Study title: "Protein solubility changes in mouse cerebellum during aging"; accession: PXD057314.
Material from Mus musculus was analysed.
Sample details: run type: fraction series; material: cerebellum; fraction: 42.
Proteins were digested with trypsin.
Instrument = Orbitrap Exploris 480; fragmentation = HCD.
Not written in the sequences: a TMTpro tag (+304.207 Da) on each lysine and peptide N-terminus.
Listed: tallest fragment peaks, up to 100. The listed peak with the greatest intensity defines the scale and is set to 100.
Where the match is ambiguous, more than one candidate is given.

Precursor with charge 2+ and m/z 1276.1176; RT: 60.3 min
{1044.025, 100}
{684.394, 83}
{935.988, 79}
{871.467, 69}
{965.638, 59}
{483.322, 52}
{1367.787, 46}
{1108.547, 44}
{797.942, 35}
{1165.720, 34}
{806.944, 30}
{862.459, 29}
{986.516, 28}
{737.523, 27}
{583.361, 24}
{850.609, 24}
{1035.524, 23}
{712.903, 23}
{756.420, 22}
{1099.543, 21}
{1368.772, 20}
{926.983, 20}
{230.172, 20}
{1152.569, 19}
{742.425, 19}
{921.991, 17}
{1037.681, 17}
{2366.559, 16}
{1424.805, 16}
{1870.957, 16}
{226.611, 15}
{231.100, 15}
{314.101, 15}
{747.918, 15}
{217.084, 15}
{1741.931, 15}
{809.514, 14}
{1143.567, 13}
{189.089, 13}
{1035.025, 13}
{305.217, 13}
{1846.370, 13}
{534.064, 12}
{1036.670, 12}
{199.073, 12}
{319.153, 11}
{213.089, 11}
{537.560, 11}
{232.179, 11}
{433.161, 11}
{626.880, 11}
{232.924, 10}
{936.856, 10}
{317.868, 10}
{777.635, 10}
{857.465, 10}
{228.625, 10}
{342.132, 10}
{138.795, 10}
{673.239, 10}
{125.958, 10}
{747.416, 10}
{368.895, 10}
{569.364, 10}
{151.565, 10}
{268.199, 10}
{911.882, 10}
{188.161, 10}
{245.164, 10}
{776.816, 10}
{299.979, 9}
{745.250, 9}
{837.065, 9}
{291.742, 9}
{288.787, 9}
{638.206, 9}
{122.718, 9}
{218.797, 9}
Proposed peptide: KLDAESDGSTEETDESET - confident, 99%
Chemical formula: C91[13C]14H169N21[15N]4O47; Monoisotopic mass: 2550.1954 Da; Share of listed intensity explained: 55%; Protein: Centriolar satellite-associated tubulin polyglutamylase complex regulator 1 (Cstpp1, Q8BHR8); Protein positions: 314-331; Taxon: Mus musculus; Precursor neutral mass: 2550.221 Da
Matched peaks: 1044.03 -> b14^2+, 935.99 -> b12^2+, 871.47 -> b11^2+, 965.64 -> b3, 1367.79 -> b7, 1108.55 -> b15^2+, 797.94 -> b10-18^2+, 1165.72 -> b5, 806.94 -> b10^2+, 862.46 -> b11-18^2+, 986.52 -> b13^2+, 737.52 -> b1, 850.61 -> b2, 1035.52 -> b14-17^2+, 756.42 -> b9^2+, 1099.54 -> b15-18^2+, 926.98 -> b12-18^2+, 1424.81 -> b8, 1870.96 -> b12, 231.10 -> y2-18, 747.92 -> b9-18^2+ M+1, 217.08 -> ES internal, 1741.93 -> b11, 189.09 -> ST internal, 1035.03 -> b14-18^2+, 305.22 -> cleaved tag, 1036.67 -> b4, 199.07 -> ES-18 internal, 433.16 -> TDES internal, 747.42 -> b9-18^2+